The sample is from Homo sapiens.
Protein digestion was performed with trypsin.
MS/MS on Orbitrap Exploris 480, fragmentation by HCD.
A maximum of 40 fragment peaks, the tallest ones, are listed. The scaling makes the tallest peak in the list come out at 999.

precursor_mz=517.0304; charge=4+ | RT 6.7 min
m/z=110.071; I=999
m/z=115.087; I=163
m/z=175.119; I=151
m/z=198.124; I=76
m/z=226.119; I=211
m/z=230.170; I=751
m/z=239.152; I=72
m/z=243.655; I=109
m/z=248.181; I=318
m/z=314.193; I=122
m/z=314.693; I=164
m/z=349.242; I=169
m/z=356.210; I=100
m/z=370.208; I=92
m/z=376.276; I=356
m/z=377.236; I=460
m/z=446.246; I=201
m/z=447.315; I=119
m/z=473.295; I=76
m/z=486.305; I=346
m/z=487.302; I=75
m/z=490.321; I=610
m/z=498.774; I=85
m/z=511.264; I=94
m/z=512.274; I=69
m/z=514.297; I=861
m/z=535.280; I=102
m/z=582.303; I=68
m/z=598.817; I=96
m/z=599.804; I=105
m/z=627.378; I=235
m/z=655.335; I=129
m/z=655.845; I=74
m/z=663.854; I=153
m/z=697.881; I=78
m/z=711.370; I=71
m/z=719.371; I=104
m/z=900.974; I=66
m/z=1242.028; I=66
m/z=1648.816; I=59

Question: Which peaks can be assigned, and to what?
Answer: 376.276: y1 +K(tmt); 490.321: y2 +N; 627.378: y3 +H; 314.193: y3++; 535.280: y7++; 599.804: y8++ +E; 498.774: b6++; 598.817: b8++ +AE; 655.845: b9++ +N; 473.295: y2-NH3; 110.071: Imm-H; 230.170: tag ion

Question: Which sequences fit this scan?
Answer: FHPQK(tmt)EAENQHNK(tmt)
Confidence: high, 99%

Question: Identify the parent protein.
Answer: Beta-1,4-glucuronyltransferase 1 (B4GAT1, O43505), residues 382 to 394.

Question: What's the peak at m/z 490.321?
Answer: Peak at m/z 490.321, assigned y2: the last 2 residues (NK), charge 1+.

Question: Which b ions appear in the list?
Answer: b6, b8 and b9.

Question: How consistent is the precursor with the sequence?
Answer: Taking 517.0299 as the calculated m/z, the error equals +0.9 ppm.